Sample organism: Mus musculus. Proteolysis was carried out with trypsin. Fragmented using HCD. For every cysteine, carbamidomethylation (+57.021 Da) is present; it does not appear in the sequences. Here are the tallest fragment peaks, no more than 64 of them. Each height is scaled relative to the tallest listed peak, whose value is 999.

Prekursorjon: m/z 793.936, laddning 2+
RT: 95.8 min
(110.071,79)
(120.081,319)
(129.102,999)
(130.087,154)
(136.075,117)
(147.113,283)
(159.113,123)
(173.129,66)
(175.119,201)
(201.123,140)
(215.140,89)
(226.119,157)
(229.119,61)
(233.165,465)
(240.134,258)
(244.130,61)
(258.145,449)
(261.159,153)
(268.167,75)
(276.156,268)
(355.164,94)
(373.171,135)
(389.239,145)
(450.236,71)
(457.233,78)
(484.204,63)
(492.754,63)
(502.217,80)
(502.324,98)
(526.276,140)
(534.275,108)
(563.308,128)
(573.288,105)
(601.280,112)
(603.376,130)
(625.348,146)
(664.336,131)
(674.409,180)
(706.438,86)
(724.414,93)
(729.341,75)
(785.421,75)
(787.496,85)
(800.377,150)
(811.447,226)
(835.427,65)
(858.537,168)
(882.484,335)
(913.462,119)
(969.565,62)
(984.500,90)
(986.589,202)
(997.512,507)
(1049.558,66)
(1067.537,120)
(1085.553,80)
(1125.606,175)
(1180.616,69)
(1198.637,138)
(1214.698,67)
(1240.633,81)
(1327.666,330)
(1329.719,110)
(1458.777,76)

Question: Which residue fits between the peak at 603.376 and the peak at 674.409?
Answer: For a gap of 71.033, the match is alanine (A), with residue mass 71.037.

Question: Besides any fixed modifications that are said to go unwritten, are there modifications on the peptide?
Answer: Modifications to report: none.

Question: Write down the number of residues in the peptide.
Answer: Peptide length = 14 residues.

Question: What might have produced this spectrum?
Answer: KEDEVQAIATLIEK 99%

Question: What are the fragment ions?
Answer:
147.11: y1
276.16: y2
389.24: y3
502.32: y4
603.38: y5
674.41: y6
787.50: y7
858.54: y8
986.59: y9
1214.70: y11
1329.72: y12
1458.78: y13
258.15: b2
373.17: b3
502.22: b4
601.28: b5
729.34: b6
800.38: b7
913.46: b8
457.23: b8^2
984.50: b9
492.75: b9^2
1085.55: b10
1198.64: b11
129.10: y1-18
130.09: y1-17
969.57: y9-17
240.13: b2-18
355.16: b3-18
484.20: b4-18
1067.54: b10-18
534.28: b10-18^2
1180.62: b11-18
573.29: a5
785.42: prec-17^2
201.12: internal EV-28
215.14: internal TL
229.12: internal EV
Probable co-eluting peptide: FISDKDASVVGFFR [z=2] - y1 175.12, b2 261.16, y4 526.28, y5 625.35, y6 724.41, y7 811.45, y8 882.48, y9 997.51, y10 1125.61, y11 1240.63, y12 1327.67